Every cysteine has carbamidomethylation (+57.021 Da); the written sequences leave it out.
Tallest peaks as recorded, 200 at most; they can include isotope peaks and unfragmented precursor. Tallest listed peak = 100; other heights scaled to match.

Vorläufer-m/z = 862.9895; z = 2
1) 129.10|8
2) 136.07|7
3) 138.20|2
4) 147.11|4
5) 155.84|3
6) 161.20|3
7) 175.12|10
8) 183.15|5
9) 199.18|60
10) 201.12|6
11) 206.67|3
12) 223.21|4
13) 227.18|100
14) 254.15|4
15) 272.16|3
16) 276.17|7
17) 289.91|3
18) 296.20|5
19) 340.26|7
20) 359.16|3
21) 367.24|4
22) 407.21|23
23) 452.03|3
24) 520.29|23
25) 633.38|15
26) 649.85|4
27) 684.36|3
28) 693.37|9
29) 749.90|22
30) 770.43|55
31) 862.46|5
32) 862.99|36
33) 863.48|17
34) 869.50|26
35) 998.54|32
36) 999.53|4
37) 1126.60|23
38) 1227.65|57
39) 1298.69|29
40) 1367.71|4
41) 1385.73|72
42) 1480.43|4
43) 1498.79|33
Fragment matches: y1 = 175.12, a2 = 199.18, internal-LS = 201.12, b2 = 227.18, internal-LSA-H2O = 254.15, internal-LSA = 272.16, y2 = 276.17, b3 = 340.26, internal-TQE = 359.16, y3 = 407.21, y4 = 520.29, y5 = 633.38, y11++ = 649.85, y12-H2O++ = 684.36, y12++ = 693.37, y13++ = 749.90, y6 = 770.43, prec++ = 862.99, y7 = 869.50, y8 = 998.54, y9 = 1126.60, y10 = 1227.65, y11 = 1298.69, y12-H2O = 1367.71, y12 = 1385.73, y13 = 1498.79
Peptide: ILLSATQEVHLLMTR, near certain
Molecular formula: C76H133N21O22S
Explained intensity: 89%
Bonds covered: 13 of 14
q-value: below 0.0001
Protein: Putative phosphate transport regulator (NVIE_026490, A0A060HN96)
Species: Nitrososphaera viennensis

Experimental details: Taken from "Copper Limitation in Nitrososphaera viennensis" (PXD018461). The sample material stems from Nitrososphaera viennensis EN76. The sample: strain: EN76; material: cells; treatment: copper limitation (TETA chelator); time: 13 days; extract: TRIzol protein extract. Digest: trypsin. The instrument was Q Exactive Plus. Fragment peaks have been charge-reduced to 1+ wherever their charge could be determined.